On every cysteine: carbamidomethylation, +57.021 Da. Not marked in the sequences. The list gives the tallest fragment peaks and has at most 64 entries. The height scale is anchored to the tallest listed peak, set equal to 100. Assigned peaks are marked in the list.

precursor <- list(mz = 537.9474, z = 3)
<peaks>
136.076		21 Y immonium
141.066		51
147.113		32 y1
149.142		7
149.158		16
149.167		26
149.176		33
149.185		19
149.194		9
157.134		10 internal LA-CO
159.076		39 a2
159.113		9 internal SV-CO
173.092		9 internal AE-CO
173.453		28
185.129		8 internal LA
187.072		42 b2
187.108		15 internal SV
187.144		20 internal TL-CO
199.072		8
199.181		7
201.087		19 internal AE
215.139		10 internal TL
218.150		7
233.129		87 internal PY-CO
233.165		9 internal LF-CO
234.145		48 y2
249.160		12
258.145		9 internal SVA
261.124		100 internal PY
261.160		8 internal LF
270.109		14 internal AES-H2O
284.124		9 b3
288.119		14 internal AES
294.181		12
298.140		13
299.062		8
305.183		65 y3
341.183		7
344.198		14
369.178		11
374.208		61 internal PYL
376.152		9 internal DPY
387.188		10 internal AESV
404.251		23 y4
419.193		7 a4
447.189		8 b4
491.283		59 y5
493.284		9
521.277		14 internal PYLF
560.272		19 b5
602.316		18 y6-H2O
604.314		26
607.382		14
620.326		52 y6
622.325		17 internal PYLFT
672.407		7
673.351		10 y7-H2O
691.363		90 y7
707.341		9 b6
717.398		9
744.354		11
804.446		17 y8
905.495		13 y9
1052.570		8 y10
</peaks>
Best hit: ADPYLFTLAESVASK
Reliability: secure
Close rivals: none found
Formula: C74H114N16O24
Monoisotopic mass: 1610.8192 Da
Protein's organism: Fusobacterium nucleatum
Order not fixed by the main ion series: A1-D2

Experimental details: Organism: Fusobacterium nucleatum subsp. nucleatum ATCC 23726. Sample details: strain: ATCC 23726; material: cells; genome: NZ_CP028109.1. Proteolytic enzyme: trypsin. Instrument: Orbitrap Fusion; fragmentation: HCD.